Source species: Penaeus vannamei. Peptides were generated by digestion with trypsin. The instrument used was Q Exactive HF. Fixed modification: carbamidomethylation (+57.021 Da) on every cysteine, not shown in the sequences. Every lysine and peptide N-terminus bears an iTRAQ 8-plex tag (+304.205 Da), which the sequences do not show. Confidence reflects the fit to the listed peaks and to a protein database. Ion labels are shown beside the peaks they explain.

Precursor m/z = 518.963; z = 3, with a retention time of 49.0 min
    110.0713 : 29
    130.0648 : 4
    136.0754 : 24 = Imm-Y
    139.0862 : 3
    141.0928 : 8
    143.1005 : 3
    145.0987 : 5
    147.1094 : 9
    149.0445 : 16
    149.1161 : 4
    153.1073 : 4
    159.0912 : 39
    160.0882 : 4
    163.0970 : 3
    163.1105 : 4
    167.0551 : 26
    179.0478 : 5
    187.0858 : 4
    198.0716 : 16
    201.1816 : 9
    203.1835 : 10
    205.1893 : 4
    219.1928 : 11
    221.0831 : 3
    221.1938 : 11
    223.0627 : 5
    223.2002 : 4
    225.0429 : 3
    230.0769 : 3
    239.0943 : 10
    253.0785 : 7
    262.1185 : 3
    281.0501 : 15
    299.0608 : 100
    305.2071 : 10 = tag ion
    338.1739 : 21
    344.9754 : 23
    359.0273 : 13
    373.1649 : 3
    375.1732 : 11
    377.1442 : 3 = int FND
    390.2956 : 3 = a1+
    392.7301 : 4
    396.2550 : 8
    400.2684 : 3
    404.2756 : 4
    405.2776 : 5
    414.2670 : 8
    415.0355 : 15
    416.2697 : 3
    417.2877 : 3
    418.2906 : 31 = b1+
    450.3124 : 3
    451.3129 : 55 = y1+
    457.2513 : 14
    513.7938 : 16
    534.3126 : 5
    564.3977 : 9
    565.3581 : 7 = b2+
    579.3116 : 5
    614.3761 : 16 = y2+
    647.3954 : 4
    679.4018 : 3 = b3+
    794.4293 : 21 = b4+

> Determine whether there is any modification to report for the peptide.
No, nothing to report.

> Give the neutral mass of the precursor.
It comes to 1553.867 Da, via (m/z − 1.00728) × 3.

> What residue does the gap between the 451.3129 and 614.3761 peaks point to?
Peak-to-peak difference 163.0632; matches tyrosine (Y), residue mass 163.0633.

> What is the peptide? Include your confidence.
LFNDFYK (confidence 0.99)

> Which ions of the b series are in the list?
b1, b2, b3 and b4.